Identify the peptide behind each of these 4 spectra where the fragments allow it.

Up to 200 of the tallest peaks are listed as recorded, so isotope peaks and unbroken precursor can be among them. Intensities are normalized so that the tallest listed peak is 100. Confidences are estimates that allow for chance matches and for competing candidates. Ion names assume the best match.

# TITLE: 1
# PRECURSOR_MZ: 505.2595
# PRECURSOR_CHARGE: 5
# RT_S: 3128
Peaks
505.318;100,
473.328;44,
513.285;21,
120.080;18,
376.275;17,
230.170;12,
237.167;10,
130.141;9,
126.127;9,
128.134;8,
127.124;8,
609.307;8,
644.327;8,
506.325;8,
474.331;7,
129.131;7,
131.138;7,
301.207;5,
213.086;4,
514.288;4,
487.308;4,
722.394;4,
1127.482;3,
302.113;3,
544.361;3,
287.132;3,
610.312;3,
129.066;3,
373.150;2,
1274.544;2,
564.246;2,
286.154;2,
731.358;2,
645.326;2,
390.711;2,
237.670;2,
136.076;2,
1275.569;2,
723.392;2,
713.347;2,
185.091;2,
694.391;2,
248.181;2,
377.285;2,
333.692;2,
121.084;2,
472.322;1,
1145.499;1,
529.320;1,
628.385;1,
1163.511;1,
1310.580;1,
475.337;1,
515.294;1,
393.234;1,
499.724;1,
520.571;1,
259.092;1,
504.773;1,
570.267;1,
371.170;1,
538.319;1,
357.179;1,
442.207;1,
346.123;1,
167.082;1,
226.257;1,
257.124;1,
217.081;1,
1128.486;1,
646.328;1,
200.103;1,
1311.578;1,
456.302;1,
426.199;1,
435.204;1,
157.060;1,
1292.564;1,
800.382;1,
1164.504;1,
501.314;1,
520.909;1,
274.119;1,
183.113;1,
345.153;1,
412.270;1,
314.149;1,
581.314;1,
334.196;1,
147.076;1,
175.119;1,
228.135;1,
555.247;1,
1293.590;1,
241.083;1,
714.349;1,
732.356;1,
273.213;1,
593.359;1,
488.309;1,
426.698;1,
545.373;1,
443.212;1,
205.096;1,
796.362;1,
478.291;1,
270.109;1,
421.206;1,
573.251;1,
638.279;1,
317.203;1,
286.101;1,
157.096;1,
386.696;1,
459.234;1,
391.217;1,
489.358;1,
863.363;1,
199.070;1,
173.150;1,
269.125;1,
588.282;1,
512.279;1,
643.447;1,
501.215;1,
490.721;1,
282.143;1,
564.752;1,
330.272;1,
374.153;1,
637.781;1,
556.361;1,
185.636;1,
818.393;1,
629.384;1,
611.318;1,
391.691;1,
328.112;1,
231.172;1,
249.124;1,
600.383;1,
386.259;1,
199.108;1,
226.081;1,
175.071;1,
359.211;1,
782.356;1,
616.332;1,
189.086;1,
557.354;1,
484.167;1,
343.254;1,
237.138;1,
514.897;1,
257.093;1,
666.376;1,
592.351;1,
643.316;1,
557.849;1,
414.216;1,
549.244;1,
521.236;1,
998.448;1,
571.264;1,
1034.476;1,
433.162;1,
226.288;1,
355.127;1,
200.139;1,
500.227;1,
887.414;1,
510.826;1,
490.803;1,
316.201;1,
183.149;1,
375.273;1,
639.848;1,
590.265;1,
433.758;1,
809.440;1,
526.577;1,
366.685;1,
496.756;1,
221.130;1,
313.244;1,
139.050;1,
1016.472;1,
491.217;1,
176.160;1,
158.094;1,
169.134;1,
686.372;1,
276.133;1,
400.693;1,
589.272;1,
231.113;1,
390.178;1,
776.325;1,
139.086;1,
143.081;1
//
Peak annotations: no assignments
Sequence: no peptide assigned
Observed mass: 2521.261 Da

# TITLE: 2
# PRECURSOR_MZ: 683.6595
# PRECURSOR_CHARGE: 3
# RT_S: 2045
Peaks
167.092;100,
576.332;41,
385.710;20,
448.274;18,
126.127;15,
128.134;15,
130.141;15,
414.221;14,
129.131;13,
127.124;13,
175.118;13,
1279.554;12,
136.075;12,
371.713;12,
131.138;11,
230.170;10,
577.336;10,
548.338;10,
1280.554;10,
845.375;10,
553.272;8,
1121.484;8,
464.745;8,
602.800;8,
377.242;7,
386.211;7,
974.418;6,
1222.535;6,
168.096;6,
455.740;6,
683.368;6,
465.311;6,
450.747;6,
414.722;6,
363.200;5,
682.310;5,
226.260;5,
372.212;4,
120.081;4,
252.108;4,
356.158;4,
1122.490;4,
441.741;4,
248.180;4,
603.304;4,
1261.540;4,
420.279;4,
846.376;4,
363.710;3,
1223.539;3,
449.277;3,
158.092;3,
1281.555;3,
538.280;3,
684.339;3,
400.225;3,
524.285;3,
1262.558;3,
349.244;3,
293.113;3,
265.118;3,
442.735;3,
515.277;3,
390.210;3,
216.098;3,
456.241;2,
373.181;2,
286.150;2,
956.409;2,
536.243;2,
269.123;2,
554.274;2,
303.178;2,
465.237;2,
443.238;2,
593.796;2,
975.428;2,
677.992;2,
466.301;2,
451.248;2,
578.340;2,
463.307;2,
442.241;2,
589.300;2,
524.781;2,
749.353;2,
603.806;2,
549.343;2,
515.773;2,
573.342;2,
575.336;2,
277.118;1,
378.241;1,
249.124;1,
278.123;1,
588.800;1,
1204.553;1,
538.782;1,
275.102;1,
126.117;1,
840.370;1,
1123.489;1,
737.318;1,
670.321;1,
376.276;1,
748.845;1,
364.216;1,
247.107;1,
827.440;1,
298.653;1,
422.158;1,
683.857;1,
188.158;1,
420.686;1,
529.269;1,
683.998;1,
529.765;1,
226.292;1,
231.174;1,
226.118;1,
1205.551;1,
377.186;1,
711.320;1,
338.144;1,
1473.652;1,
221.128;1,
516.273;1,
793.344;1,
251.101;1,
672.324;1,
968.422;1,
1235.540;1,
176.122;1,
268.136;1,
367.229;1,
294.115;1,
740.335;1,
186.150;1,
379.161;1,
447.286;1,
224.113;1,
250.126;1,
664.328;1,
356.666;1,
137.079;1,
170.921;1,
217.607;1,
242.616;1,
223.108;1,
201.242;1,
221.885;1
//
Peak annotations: 175.118 is y1 +R, 303.178 is y2 +Q, 390.210 is y3 +S, 553.272 is y4 +Y, 845.375 is y6 +YE, 974.418 is y7 +E, 1121.484 is y8 +F, 1222.535 is y9 +T, 1279.554 is y10 +G, 1473.652 is y11 +H[+57.0215], 737.318 is y11^2, 377.242 is b1 +[+229.1629]-F, 448.274 is b2 +A, 576.332 is b3 +Q, 385.710 is b4^2 +H[+57.0215], 827.440 is b5 +G, 414.221 is b5^2, 464.745 is b6^2 +T, 538.280 is b7^2 +F, 602.800 is b8^2 +E, 748.845 is b10^2 +YE, 158.092 is y1-NH3, 286.150 is y2-NH3, 373.181 is y3-NH3, 536.243 is y4-NH3, 268.136 is y4-H2O^2, 956.409 is y7-H2O, 1261.540 is y10-H2O, 455.740 is b6-H2O^2, 529.269 is b7-H2O^2, 593.796 is b8-H2O^2, 740.335 is b10-NH3^2, 349.244 is a1, 420.279 is a2, 548.338 is a3, 677.992 is p-NH3^3, 216.098 is SQ internal, 221.128 is TF-CO internal, 223.108 is YS-CO internal, 224.113 is H[+57.0215]G-CO internal, 249.124 is TF internal, 251.101 is YS internal, 252.108 is H[+57.0215]G internal, 265.118 is EY-CO internal, 275.102 is EY-H2O internal, 277.118 is FE internal, 293.113 is EY internal, 379.161 is YSQ internal, 422.158 is EYE internal, 120.081 is immonium F, 136.075 is immonium Y, 230.170 is cleaved tag, 126.117 is reporter ion, 126.127 is reporter ion, 127.124 is reporter ion, 128.134 is reporter ion, 129.131 is reporter ion, 130.141 is reporter ion, 131.138 is reporter ion, 137.079 is immonium Y+i, 176.122 is y1+i, 231.174 is cleaved tag+i, 294.115 is EY internal+i, 386.211 is b4^2+i, 414.722 is b5^2+i, 449.277 is b2+i, 456.241 is b6-H2O^2+i, 538.782 is b7^2+i, 549.343 is a3+i, 554.274 is y4+i, 577.336 is b3+i, 578.340 is b3+2i, 603.304 is b8^2+i, 603.806 is b8^2+2i, 749.353 is b10^2+i, 846.376 is y6+i, 975.428 is y7+i, 1122.490 is y8+i, 1123.489 is y8+2i, 1223.539 is y9+i, 1280.554 is y10+i, 1281.555 is y10+2i
Sequence: [+229.1629]-FAQH[+57.0215]GTFEYEYSQR
Estimated confidence: probable
Modified residues: a TMT 6/10/11-plex tag on the N-terminus and carbamidomethylation on H4
Observed mass: 2047.957 Da
Stretches of unproven order: Y9-E10

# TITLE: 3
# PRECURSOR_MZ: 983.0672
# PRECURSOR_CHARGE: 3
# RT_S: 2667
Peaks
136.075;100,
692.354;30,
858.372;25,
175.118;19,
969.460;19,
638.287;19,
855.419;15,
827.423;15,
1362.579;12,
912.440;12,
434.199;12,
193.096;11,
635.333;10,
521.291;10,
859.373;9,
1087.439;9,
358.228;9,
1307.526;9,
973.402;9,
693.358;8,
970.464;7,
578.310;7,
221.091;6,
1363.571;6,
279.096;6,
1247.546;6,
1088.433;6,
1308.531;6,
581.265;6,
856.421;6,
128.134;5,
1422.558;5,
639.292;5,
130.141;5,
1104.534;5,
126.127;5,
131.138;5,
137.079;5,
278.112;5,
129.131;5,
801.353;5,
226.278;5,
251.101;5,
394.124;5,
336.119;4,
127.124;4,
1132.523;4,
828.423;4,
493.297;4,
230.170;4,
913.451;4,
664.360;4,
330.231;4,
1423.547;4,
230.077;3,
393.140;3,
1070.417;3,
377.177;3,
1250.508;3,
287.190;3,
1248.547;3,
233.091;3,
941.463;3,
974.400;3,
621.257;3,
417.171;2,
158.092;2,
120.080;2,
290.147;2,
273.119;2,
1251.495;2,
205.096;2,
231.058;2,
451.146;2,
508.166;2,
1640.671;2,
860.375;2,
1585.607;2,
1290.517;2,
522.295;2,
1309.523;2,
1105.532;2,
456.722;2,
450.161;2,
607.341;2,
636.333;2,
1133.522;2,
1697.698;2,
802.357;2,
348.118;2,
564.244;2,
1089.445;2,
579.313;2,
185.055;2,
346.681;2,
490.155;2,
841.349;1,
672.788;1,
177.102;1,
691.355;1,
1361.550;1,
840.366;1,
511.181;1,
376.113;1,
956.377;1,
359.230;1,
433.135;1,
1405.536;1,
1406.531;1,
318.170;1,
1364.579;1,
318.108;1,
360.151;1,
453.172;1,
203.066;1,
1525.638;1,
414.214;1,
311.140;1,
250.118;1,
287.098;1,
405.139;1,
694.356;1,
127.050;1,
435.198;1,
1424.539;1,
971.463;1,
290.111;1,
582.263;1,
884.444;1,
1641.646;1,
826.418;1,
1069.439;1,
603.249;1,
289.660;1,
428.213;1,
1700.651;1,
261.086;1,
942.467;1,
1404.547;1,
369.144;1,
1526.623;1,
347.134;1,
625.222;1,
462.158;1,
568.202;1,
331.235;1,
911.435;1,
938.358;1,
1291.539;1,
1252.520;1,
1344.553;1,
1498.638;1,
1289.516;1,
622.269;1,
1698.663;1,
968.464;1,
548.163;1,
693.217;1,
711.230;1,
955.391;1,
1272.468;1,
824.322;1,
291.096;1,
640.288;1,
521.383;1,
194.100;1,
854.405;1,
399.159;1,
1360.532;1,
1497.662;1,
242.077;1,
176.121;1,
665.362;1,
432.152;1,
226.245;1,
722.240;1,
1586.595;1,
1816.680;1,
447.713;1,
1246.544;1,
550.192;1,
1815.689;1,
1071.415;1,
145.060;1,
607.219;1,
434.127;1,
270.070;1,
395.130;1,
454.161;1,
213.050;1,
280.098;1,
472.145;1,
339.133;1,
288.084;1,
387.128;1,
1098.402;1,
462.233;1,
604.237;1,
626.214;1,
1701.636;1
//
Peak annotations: 175.118 is y1 +R, 290.147 is y2 +D, 377.177 is y3 +S, 434.199 is y4 +G, 581.265 is y5 +F, 638.287 is y6 +G, 801.353 is y7 +Y, 858.372 is y8 +G, 973.402 is y9 +D, 1087.439 is y10 +N, 1250.508 is y11 +Y, 1307.526 is y12 +G, 1422.558 is y13 +N[+0.9840], 1585.607 is y14 +Y, 1700.651 is y15 +D, 287.190 is b1 +[+229.1629]-G, 358.228 is b2 +A, 521.291 is b3 +Y, 578.310 is b4 +G, 635.333 is b5 +G, 692.354 is b6 +G, 855.419 is b7 +Y, 912.440 is b8 +G, 969.460 is b9 +G, 1132.523 is b10 +Y, 1247.546 is b11 +D, 1362.579 is b12 +D, 1525.638 is b13 +Y, 1640.671 is b14 +N[+0.9840], 1697.698 is b15 +G, 158.092 is y1-NH3, 273.119 is y2-NH3, 360.151 is y3-NH3, 417.171 is y4-NH3, 564.244 is y5-NH3, 621.257 is y6-NH3, 840.366 is y8-H2O, 841.349 is y8-NH3, 955.391 is y9-H2O, 956.377 is y9-NH3, 1069.439 is y10-H2O, 1070.417 is y10-NH3, 1289.516 is y12-H2O, 1404.547 is y13-H2O, 1405.536 is y13-NH3, 1344.553 is b12-H2O, 330.231 is a2, 493.297 is a3, 607.341 is a5, 664.360 is a6, 827.423 is a7, 884.444 is a8, 941.463 is a9, 1104.534 is a10, 127.050 is GS-H2O internal, 145.060 is GS internal, 177.102 is GF-CO internal, 185.055 is SD-H2O internal, 193.096 is YG-CO internal, 203.066 is SD internal, 205.096 is GF internal, 221.091 is YG internal, 230.077 is ND internal, 231.058 is DD internal, 250.118 is YN-CO internal, 251.101 is YD-CO internal, 278.112 is YN internal, 279.096 is YD internal, 287.098 is NDG internal, 336.119 is GYD internal, 393.140 is YND internal, 394.124 is YDD internal, 450.161 is N[+0.9840]GYN internal, 451.146 is GYDD internal, 120.080 is immonium F, 136.075 is immonium Y, 230.170 is cleaved tag, 126.127 is reporter ion, 127.124 is reporter ion, 128.134 is reporter ion, 129.131 is reporter ion, 130.141 is reporter ion, 131.138 is reporter ion, 137.079 is immonium Y+i, 176.121 is y1+i, 194.100 is YG-CO internal+i, 280.098 is YD internal+i, 331.235 is a2+i, 359.230 is b2+i, 395.130 is YDD internal+i, 435.198 is y4+i, 522.295 is b3+i, 579.313 is b4+i, 582.263 is y5+i, 636.333 is b5+i, 639.292 is y6+i, 665.362 is a6+i, 693.358 is b6+i, 694.356 is b6+2i, 802.357 is y7+i, 828.423 is a7+i, 856.421 is b7+i, 859.373 is y8+i, 860.375 is y8+2i, 913.451 is b8+i, 942.467 is a9+i, 970.464 is b9+i, 971.463 is b9+2i, 974.400 is y9+i, 1071.415 is y10-NH3+i, 1105.532 is a10+i, 1133.522 is b10+i, 1248.547 is b11+i, 1308.531 is y12+i, 1363.571 is b12+i, 1364.579 is b12+2i, 1406.531 is y13-NH3+i
Sequence: [+229.1629]-GAYGGGYGGYDDYN[+0.9840]GYNDGYGFGSDR
Estimated confidence: secure
Modified residues: a TMT 6/10/11-plex tag on the N-terminus and deamidation on N14
Observed mass: 2946.180 Da
Stretches of unproven order: none

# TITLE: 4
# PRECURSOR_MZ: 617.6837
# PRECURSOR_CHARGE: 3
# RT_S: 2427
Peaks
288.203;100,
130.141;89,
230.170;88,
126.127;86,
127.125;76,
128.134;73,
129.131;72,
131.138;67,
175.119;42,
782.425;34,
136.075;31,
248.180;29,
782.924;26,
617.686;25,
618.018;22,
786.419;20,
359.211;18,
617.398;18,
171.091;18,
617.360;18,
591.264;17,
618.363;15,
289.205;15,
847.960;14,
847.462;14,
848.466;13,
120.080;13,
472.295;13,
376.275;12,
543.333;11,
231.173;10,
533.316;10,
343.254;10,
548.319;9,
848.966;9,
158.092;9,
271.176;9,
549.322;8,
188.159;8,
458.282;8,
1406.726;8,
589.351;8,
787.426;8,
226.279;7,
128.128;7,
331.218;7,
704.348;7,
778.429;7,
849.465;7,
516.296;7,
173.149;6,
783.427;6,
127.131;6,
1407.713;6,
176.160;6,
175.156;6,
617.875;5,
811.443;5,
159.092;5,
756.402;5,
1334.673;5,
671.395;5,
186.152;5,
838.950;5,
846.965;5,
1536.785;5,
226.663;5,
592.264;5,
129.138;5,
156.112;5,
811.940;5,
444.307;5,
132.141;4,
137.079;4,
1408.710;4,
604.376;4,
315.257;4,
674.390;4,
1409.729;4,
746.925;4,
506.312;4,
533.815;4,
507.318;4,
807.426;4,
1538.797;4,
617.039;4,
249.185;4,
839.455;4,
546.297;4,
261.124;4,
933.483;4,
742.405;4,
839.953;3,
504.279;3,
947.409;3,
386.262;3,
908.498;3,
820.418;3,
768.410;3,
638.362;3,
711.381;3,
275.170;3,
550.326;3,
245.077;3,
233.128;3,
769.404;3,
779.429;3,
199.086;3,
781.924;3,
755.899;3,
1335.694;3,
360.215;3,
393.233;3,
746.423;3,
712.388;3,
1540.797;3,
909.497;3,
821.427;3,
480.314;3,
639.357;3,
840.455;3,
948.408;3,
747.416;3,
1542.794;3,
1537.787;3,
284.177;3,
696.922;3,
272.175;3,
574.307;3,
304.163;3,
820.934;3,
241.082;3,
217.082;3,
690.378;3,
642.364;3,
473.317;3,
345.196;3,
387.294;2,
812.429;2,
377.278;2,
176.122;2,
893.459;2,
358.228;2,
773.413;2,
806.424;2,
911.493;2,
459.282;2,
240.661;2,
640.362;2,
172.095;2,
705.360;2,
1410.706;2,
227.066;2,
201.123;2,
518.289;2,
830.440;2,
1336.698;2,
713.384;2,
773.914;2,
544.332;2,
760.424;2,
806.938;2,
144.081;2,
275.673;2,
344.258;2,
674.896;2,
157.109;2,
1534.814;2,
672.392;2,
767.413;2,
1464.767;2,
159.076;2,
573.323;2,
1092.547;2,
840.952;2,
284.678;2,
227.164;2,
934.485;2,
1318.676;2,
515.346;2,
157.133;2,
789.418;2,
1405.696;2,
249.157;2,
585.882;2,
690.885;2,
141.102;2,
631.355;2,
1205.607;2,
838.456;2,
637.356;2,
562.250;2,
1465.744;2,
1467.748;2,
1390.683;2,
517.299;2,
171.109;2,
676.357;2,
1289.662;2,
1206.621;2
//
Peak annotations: 175.119 is y1 +R, 288.203 is y2 +L, 533.316 is y6^2, 690.378 is y9^2 +AQD, 746.925 is y10^2 +I, 359.211 is b1 +[+229.1629]-E, 472.295 is b2 +I, 543.333 is b3 +A, 671.395 is b4 +Q, 786.419 is b5 +D, 933.483 is b6 +F, 782.425 is b9^2 +K[+229.1629]TD[+57.0215], 157.109 is y1-H2O, 158.092 is y1-NH3, 271.176 is y2-NH3, 768.410 is b5-H2O, 637.356 is b7-NH3^2, 773.413 is b9-H2O^2, 331.218 is a1, 444.307 is a2, 617.686 is p^3, 778.429 is FK[+229.1629]TD[+57.0215] internal, 120.080 is immonium F, 230.170 is cleaved tag, 126.127 is reporter ion, 127.125 is reporter ion, 127.131 is reporter ion, 128.128 is reporter ion, 128.134 is reporter ion, 129.131 is reporter ion, 129.138 is reporter ion, 130.141 is reporter ion, 131.138 is reporter ion, 132.141 is reporter ion+i, 176.122 is y1+i, 231.173 is cleaved tag+i, 289.205 is y2+i, 360.215 is b1+i, 533.815 is y6^2+i, 544.332 is b3+i, 618.018 is p^3+i, 690.885 is y9^2+i, 773.914 is b9-H2O^2+i, 779.429 is FK[+229.1629]TD[+57.0215] internal+i, 782.924 is b9^2+i, 783.427 is b9^2+2i, 787.426 is b5+i, 934.485 is b6+i
Sequence: [+229.1629]-EIAQDFK[+229.1629]TD[+57.0215]LR
Estimated confidence: favoured
Observed mass: 1850.029 Da

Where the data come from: The sample under study is from Homo sapiens. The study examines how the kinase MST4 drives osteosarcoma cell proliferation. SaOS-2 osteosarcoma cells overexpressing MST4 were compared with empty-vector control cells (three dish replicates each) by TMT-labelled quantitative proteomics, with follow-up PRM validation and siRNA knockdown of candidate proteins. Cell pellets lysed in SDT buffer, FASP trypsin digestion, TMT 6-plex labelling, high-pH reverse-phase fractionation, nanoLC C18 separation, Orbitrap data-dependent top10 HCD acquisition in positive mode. Recorded for this sample: strain: SaOS-2; material: osteosarcoma cells; tmt mix: MST4 overexpression and empty vector control, three replicates each. Protein cleavage by trypsin. Acquisition details: instrument Orbitrap Fusion, fragmentation HCD.